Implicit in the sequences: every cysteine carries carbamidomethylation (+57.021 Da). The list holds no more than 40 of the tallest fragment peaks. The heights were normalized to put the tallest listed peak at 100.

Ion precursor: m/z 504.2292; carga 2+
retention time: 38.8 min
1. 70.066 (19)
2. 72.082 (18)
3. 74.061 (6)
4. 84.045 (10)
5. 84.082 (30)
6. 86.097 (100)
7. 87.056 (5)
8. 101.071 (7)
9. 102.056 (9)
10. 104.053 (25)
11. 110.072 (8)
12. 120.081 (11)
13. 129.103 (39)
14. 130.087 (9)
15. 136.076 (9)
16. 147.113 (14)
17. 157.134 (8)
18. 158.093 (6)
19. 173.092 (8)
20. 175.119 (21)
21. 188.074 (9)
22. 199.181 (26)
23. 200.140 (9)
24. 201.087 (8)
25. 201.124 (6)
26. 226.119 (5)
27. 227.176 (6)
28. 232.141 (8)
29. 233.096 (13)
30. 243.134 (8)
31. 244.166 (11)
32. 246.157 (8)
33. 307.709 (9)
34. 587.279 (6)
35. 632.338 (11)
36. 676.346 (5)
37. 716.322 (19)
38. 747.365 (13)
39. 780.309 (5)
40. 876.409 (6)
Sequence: MEDGTLEGR
P(correct): 0.99
Mods: none
Mass error: +4.8 ppm
Annotated peaks:
1. 70.066 (19) (?)
2. 72.082 (18) (?)
3. 74.061 (6) (immonium T)
4. 84.045 (10) (immonium E-H2O)
5. 84.082 (30) (?)
6. 86.097 (100) (immonium L/I)
7. 87.056 (5) (?)
8. 101.071 (7) (?)
9. 102.056 (9) (immonium E)
10. 104.053 (25) (immonium M)
11. 110.072 (8) (?)
12. 120.081 (11) (?)
13. 129.103 (39) (?)
14. 130.087 (9) (?)
15. 136.076 (9) (?)
16. 147.113 (14) (?)
17. 157.134 (8) (?)
18. 158.093 (6) (y1-NH3)
19. 173.092 (8) (?)
20. 175.119 (21) (y1)
21. 188.074 (9) (?)
22. 199.181 (26) (?)
23. 200.140 (9) (?)
24. 201.087 (8) (?)
25. 201.124 (6) (?)
26. 226.119 (5) (?)
27. 227.176 (6) (?)
28. 232.141 (8) (y2)
29. 233.096 (13) (a2)
30. 243.134 (8) (?)
31. 244.166 (11) (?)
32. 246.157 (8) (?)
33. 307.709 (9) (?)
34. 587.279 (6) (?)
35. 632.338 (11) (y6)
36. 676.346 (5) (?)
37. 716.322 (19) (?)
38. 747.365 (13) (y7)
39. 780.309 (5) (?)
40. 876.409 (6) (y8)

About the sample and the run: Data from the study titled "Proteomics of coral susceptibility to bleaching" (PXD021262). Sample conditions: organism: Montipora capitata; material: coral tissue and skeletal matrix. Protease for the digest: trypsin. Run on Q Exactive, fragmented with HCD.